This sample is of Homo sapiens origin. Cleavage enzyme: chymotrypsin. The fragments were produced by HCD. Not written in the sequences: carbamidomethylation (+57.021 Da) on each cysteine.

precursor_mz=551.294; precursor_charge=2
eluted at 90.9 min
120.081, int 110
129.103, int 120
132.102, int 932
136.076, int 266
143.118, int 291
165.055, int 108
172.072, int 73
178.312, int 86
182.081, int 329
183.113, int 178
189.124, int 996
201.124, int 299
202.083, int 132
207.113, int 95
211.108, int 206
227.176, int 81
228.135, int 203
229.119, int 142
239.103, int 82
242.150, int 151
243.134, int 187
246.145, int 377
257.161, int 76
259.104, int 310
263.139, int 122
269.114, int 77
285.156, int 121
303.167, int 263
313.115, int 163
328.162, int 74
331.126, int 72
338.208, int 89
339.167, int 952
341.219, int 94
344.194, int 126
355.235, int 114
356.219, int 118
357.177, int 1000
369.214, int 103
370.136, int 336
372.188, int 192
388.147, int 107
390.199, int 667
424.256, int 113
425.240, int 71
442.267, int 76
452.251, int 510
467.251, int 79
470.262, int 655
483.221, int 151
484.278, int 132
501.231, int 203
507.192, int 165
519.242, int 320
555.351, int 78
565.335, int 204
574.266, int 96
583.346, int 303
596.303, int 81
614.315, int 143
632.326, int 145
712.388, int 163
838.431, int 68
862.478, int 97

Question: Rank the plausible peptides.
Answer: EVQLVETGGGL [0.99]

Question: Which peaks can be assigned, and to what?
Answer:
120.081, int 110 [unassigned]
129.103, int 120 [unassigned]
132.102, int 932 [y1]
136.076, int 266 [unassigned]
143.118, int 291 [unassigned]
165.055, int 108 [unassigned]
172.072, int 73 [int. GGG]
178.312, int 86 [unassigned]
182.081, int 329 [unassigned]
183.113, int 178 [unassigned]
189.124, int 996 [y2]
201.124, int 299 [a2]
202.083, int 132 [unassigned]
207.113, int 95 [unassigned]
211.108, int 206 [b2-18]
227.176, int 81 [unassigned]
228.135, int 203 [y3-18]
229.119, int 142 [b2]
239.103, int 82 [unassigned]
242.150, int 151 [int. QL]
243.134, int 187 [unassigned]
246.145, int 377 [y3]
257.161, int 76 [unassigned]
259.104, int 310 [unassigned]
263.139, int 122 [unassigned]
269.114, int 77 [unassigned]
285.156, int 121 [y4-18]
303.167, int 263 [y4]
313.115, int 163 [unassigned]
328.162, int 74 [unassigned]
331.126, int 72 [unassigned]
338.208, int 89 [unassigned]
339.167, int 952 [b3-18]
341.219, int 94 [int. VQL]
344.194, int 126 [unassigned]
355.235, int 114 [unassigned]
356.219, int 118 [unassigned]
357.177, int 1000 [b3]
369.214, int 103 [unassigned]
370.136, int 336 [unassigned]
372.188, int 192 [unassigned]
388.147, int 107 [unassigned]
390.199, int 667 [unassigned]
424.256, int 113 [unassigned]
425.240, int 71 [unassigned]
442.267, int 76 [a4]
452.251, int 510 [b4-18]
467.251, int 79 [unassigned]
470.262, int 655 [b4]
483.221, int 151 [unassigned]
484.278, int 132 [unassigned]
501.231, int 203 [unassigned]
507.192, int 165 [unassigned]
519.242, int 320 [unassigned]
555.351, int 78 [unassigned]
565.335, int 204 [unassigned]
574.266, int 96 [unassigned]
583.346, int 303 [unassigned]
596.303, int 81 [unassigned]
614.315, int 143 [y7-18]
632.326, int 145 [y7]
712.388, int 163 [unassigned]
838.431, int 68 [b8-18]
862.478, int 97 [unassigned]

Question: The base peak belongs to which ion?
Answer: The peak at m/z 357.177 comes from b3, that is, the first 3 residues (EVQ), charge 1+.

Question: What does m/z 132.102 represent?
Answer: m/z 132.102: y1, the last residue (L), charge 1+.